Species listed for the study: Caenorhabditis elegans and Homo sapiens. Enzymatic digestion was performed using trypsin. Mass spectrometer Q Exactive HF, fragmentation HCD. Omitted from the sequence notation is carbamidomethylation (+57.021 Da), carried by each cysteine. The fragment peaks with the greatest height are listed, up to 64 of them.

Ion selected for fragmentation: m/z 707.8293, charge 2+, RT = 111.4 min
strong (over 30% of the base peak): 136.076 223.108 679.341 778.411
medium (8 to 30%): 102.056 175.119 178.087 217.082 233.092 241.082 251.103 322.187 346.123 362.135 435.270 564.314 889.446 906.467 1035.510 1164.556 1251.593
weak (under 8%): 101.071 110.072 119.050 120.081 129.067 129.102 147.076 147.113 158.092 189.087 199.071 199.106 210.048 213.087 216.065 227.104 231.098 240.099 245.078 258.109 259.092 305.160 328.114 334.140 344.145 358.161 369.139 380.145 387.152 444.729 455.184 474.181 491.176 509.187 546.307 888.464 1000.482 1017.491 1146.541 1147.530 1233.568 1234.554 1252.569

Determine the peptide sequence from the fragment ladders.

The precursor at m/z 707.8293 with charge 2+ has a neutral mass of 1413.644 Da.

From a start of water plus a proton (19.018), the y ions read from the C-terminal end:
y1 175.119: +156.101 = R
y2 322.187: +147.068 = F
y3 435.270: +113.083 = L/I
y4 564.314: +129.044 = E
y5 679.341: +115.027 = D
y6 778.411: +99.070 = V
y7 906.467: +128.056 = Q
y8 1035.510: +129.043 = E
y9 1164.556: +129.046 = E
y10 1251.593: +87.037 = S
Step from the final y ion to the whole peptide (MH+): 163.06 = Y

b series, read from the N-terminus, beginning at a proton (1.007):
b2 251.103: +250.096 = perhaps S + Y (order unknown)
b3 380.145: +129.042 = E
b4 509.187: +129.042 = E

The assignment is YSEEQVDELFR, and calculation gives its mass as 1413.641 Da. The steps do not tell L from I, so the letters chosen there are not shown by the ladders.

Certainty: very strong
Marked peaks: 175.119 (y1 +R) | 322.187 (y2 +F) | 435.270 (y3 +L) | 564.314 (y4 +E) | 679.341 (y5 +D) | 778.411 (y6 +V) | 906.467 (y7 +Q) | 1035.510 (y8 +E) | 1164.556 (y9 +E) | 1251.593 (y10 +S) | 251.103 (b2 +YS) | 380.145 (b3 +E) | 509.187 (b4 +E) | 158.092 (y1-NH3) | 305.160 (y2-NH3) | 546.307 (y4-H2O) | 888.464 (y7-H2O) | 889.446 (y7-NH3) | 444.729 (y7-H2O(2+)) | 1017.491 (y8-H2O) | 1146.541 (y9-H2O) | 1147.530 (y9-NH3) | 1233.568 (y10-H2O) | 1234.554 (y10-NH3) | 233.092 (b2-H2O) | 362.135 (b3-H2O) | 491.176 (b4-H2O) | 223.108 (a2) | 189.087 (int. SE-CO) | 199.071 (int. SE-H2O) | 217.082 (int. SE) | 231.098 (int. EE-CO) | 240.099 (int. EQ-H2O) | 241.082 (int. EE-H2O) | 245.078 (int. DE) | 258.109 (int. EQ) | 259.092 (int. EE) | 328.114 (int. SEE-H2O) | 344.145 (int. VDE) | 346.123 (int. SEE) | 358.161 (int. DEL) | 369.139 (int. EEQ-H2O) | 387.152 (int. EEQ) | 474.181 (int. SEEQ) | 101.071 (immonium Q) | 102.056 (immonium E) | 120.081 (immonium F) | 136.076 (immonium Y)